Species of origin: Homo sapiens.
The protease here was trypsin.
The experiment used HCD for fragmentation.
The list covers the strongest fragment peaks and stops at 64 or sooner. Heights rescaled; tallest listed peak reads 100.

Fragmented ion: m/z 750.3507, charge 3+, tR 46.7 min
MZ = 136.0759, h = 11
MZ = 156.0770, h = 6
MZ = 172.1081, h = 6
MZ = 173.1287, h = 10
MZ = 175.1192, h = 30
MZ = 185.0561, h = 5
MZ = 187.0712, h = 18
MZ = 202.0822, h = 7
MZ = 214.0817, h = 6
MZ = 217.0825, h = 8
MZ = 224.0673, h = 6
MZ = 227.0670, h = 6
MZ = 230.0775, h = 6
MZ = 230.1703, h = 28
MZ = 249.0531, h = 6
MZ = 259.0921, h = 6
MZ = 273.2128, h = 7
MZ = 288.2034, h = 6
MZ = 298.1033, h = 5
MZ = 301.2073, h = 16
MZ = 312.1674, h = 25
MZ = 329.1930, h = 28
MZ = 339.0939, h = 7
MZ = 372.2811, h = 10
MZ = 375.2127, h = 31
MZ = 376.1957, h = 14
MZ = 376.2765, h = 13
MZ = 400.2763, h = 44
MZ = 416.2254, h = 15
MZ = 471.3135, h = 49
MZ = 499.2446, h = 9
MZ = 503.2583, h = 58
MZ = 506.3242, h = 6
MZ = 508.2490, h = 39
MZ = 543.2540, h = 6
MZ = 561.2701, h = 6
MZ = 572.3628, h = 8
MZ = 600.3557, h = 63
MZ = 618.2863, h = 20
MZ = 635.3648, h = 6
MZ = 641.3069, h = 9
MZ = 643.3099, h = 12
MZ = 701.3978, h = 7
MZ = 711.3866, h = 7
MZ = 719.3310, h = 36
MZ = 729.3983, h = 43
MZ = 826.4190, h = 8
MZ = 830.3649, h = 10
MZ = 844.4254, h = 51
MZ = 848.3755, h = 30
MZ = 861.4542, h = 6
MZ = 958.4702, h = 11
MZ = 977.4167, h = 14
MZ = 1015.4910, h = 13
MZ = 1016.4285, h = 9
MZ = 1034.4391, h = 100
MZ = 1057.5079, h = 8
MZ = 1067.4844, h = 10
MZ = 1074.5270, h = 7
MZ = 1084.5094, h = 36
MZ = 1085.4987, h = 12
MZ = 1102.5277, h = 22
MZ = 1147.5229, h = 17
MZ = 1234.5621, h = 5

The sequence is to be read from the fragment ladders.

The precursor appears at m/z 750.3507 with charge 3+; its neutral mass is 2248.030 Da.

y series, C-terminal end first, starting from the mass of water plus a proton (19.018):
y1 175.1192: +156.1014 = R
y3 329.1930: +154.0738 = a gap (could be G + P, in either order)
y4 416.2254: +87.0324 = S
y5 503.2583: +87.0329 = S
y6 618.2863: +115.0280 = D
y7 719.3310: +101.0447 = T
y8 848.3755: +129.0445 = E
y9 977.4167: +129.0412 = E
y10 1034.4391: +57.0224 = G
y11 1147.5229: +113.0838 = L/I
y12 1234.5621: +87.0392 = S
Step from the final y ion to the whole peptide (MH+): 1014.48 = a gap (residues unknown)

Stepping through the b ions from the N-terminus, beginning from a proton (1.007):
b1 301.2073: +300.2000 = A with the terminal +229.16
b2 400.2763: +99.0690 = V
b3 471.3135: +71.0372 = A
b4 600.3557: +129.0422 = E
b5 729.3983: +129.0426 = E
b6 844.4254: +115.0271 = D
b7 958.4702: +114.0448 = N
b8 1015.4910: +57.0208 = G
b9 1102.5277: +87.0367 = S

Sequence with mass gaps: [+229.1629]-AVAEEDNGSLGEETDSS[gap 154.0738]R. L stands for leucine or isoleucine, which have the same mass.

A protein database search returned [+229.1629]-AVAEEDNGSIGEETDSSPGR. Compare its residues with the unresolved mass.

PG weighs 154.074, for the gap of 154.0738.
Its calculated mass is 2248.029 Da, and the precursor gives 2248.030.

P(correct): 99%
Identified fragments:
175.1192 y1
187.0712 int(GE)
202.0822 int(DN-CO)
217.0825 int(TD)
230.0775 int(DN)
230.1703 intact tag
259.0921 int(EE)
273.2128 a1
301.2073 b1
312.1674 y3-NH3
329.1930 y3
372.2811 a2
400.2763 b2
416.2254 y4
471.3135 b3
503.2583 y5
572.3628 a4
600.3557 b4
618.2863 y6
711.3866 b5-H2O
719.3310 y7
729.3983 b5
826.4190 b6-H2O
830.3649 y8-H2O
844.4254 b6
848.3755 y8
958.4702 b7
977.4167 y9
1015.4910 b8
1016.4285 y10-H2O
1034.4391 y10
1074.5270 a9
1084.5094 b9-H2O
1085.4987 b9-NH3
1102.5277 b9
1147.5229 y11
1234.5621 y12